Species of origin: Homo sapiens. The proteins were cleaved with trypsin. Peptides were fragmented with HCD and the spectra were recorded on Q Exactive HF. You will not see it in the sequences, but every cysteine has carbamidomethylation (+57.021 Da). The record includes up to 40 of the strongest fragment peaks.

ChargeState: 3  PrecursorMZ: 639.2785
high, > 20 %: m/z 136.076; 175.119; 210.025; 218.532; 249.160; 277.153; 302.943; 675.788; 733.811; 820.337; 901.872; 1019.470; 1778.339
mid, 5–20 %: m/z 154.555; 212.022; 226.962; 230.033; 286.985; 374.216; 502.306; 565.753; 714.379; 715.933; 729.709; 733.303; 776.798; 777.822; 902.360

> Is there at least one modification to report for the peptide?
No, none to report.

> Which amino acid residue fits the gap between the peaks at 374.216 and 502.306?
Gap: 128.090 | Match: lysine (K) | Residue mass: 128.095

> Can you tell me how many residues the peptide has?
Its length is 17 residues.

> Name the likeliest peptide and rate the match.
IYSSDSDEGSEEDKAQR [firm]

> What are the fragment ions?
175.119 → y1
374.216 → y3
502.306 → y4
1019.470 → y9
675.788 → y12++
733.303 → y13++
820.337 → y15++
901.872 → y16++
277.153 → b2
565.753 → y10-H2O++
249.160 → a2
136.076 → imm Y
733.811 → y13++ isotope

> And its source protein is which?
RNA polymerase-associated protein LEO1 (LEO1, Q8WVC0), residues 605 to 621.

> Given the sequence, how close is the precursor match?
Expected m/z 639.2766; deviation +3.0 ppm.

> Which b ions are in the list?
b2.

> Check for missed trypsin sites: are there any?
1, C-terminal to K14.